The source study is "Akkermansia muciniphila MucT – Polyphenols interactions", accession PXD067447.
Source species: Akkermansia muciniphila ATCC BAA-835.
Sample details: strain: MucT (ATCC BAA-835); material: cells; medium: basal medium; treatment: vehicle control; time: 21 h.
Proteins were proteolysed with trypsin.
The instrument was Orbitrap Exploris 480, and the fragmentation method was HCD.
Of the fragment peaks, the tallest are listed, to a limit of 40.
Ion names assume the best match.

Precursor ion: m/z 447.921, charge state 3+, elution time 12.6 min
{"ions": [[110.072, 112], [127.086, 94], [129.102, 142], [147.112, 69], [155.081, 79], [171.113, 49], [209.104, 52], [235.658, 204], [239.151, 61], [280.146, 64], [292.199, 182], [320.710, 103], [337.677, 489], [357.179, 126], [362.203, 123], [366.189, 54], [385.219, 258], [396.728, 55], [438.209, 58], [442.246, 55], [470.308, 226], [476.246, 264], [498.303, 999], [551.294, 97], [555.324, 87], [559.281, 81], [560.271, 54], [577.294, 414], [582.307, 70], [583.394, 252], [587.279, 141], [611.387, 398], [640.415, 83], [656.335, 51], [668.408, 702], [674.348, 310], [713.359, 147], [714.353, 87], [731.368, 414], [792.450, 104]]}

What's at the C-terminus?
Lysine (K)

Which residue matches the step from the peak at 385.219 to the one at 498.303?
For a gap of 113.084, the match is leucine or isoleucine (L/I), with residue mass 113.084.

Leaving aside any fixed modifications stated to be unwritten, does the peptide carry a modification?
No, nothing to report.

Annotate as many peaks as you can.
* 127.09 = internal-GP-CO
* 129.10 = y(1)-H2O
* 147.11 = y(1)
* 155.08 = internal-GP
* 171.11 = internal-LG
* 239.15 = b(2)-NH3
* 280.15 = y(5)-H2O^2
* 337.68 = y(6)^2
* 357.18 = y(7)-H2O^2
* 362.20 = y(3)
* 366.19 = y(7)^2
* 385.22 = b(3)
* 442.25 = precursor-NH3^3
* 470.31 = a(4)
* 476.25 = y(4)
* 498.30 = b(4)
* 559.28 = y(5)-H2O
* 560.27 = y(5)-NH3
* 577.29 = y(5)
* 583.39 = a(5)
* 611.39 = b(5)
* 640.42 = a(6)
* 656.34 = y(6)-H2O
* 668.41 = b(6)
* 674.35 = y(6)
* 713.36 = y(7)-H2O
* 731.37 = y(7)

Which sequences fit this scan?
VRELLGPTNSQK
Reliability: 0.99
Apparently also in the isolation window: HATQLPLNHVGR, 3+, precursor 448.25. Ions: b(2) 209.10, b(4) 438.21, b(5) 551.29, y(5) 582.31, y(7) 792.45